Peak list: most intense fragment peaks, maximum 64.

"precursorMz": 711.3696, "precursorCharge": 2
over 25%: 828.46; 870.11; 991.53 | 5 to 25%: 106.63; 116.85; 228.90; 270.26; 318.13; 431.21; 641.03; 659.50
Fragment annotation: 828.46 -> y8; 991.53 -> y9; 318.13 -> b3; 431.21 -> b4
Suggested sequence: DTTIYPGVITEGR (90%)
Modified residues: none
Elemental formula: C62H100N16O22
Theoretical neutral mass: 1420.7198 Da
Precursor error: +3.4 ppm
Explained intensity: 54%
Measured neutral mass: 1420.725 Da
Order taken from the database: D1-T3, P6-R13

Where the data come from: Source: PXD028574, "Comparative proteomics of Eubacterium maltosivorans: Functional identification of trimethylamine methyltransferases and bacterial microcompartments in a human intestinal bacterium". Organism of origin: Eubacterium maltosivorans. Protease used: trypsin. Tandem mass spectra were obtained on Orbitrap Exploris 480 by means of HCD fragmentation.